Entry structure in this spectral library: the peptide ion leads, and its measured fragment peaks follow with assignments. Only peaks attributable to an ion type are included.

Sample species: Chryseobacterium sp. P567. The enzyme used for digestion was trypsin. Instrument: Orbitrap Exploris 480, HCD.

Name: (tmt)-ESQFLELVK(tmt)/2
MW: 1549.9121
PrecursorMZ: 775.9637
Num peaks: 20
120.081 25 immonium F
230.170 100 tag ion
331.217 14 a1
359.212 29 b1
376.275 91 y1
446.245 11 b2
475.343 23 y2
574.302 26 b3
588.426 28 y3
693.377 10 a4
717.472 21 y4
721.370 35 b4
766.959 23 prec-H2O++
830.560 17 y5
834.455 22 b5
963.495 45 b6
977.618 15 y6
1076.584 34 b7
1175.650 23 b8
1192.713 19 y8
Conf.: 0.99

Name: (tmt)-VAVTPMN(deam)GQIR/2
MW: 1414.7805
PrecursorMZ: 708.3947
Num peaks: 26
158.092 4 y1-NH3
175.119 20 y1
230.170 45 tag ion
271.177 6 y2-NH3
301.244 22 a1
329.239 30 b1
372.281 4 a2
400.276 33 b2
456.256 3 y4-NH3
471.349 6 a3
473.283 100 y4
499.344 31 b3
571.282 4 y5-NH3
582.380 4 b4-H2O
588.310 20 y5
600.392 39 b4
699.392 4 prec-H2O++
799.371 5 y7-NH3
816.402 17 y7
828.483 9 b6
917.451 12 y8
943.511 22 b7
1000.535 5 b8
1016.518 10 y9
1087.556 31 y10
1128.593 6 b9
Conf.: 0.99

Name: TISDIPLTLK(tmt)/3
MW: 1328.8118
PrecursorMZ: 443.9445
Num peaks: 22
173.128 43 int. IS-CO
183.149 16 int. IP-CO
187.144 100 a2
201.123 16 int. IS
211.144 11 int. IP
215.139 25 b2
230.170 61 tag ion
294.181 8 int. PLT-H2O
312.191 8 int. PLT
376.276 91 y1
391.771 21 y5-H2O++
399.188 13 b4-H2O
417.198 21 b4
489.360 44 y2
502.286 8 a5
512.270 8 b5-H2O
530.282 6 b5
590.407 56 y3
685.480 8 y4-H2O
703.490 7 y4
782.532 11 y5-H2O
800.544 8 y5
Conf.: 0.99

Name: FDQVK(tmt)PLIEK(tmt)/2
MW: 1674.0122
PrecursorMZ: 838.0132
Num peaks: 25
120.081 3 immonium F
230.170 62 tag ion
263.103 3 b2
376.276 29 y1
391.161 12 b3
505.318 20 y2
585.393 7 int. QVK(tmt)
593.402 21 y6++
618.402 12 y3
642.936 14 y7++
697.961 5 y8-H2O++
698.453 17 y8-NH3++
706.965 75 y8++
731.486 5 y4
764.479 7 y9++
810.529 3 y5-H2O
819.492 16 a5
828.538 100 y5
829.005 7 prec-H2O++
847.486 62 b5
1057.624 8 b7
1142.720 3 a8
1170.708 11 b8
1185.796 13 y6
1299.751 9 b9
Conf.: 0.99

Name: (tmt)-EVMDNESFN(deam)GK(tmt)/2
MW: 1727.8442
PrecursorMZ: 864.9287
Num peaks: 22
230.170 90 tag ion
331.218 22 a1
359.213 54 b1
376.276 29 y1
430.287 10 a2
433.297 100 y2
458.281 31 b2
548.324 16 y3
589.322 16 b3
695.387 7 y4
704.348 48 b4
782.424 14 y5
818.389 9 b5
856.422 25 prec-NH3++
947.431 10 b6
948.437 12 b6 isotope
1025.510 16 y7
1034.460 6 b7
1140.535 9 y8
1141.539 10 y8 isotope
1271.579 10 y9
1296.560 13 b9
Conf.: 0.99

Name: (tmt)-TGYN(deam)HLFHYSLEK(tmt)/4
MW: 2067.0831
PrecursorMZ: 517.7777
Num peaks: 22
110.071 75 immonium H
120.081 10 immonium F
136.076 100 immonium Y
230.170 19 tag ion
285.134 6 int. FH
376.276 42 y1
388.239 12 b2
393.193 7 b5-H2O++
398.219 7 int. HLF
402.198 30 b5++
458.740 12 b6++
487.308 7 y2-H2O
505.318 36 y2
532.273 6 b7++
551.301 8 b3
600.802 13 b8++
618.402 17 y3
666.329 24 b4
705.433 25 y4
803.387 8 b5
868.497 8 y5
1063.539 10 b7
Conf.: 0.99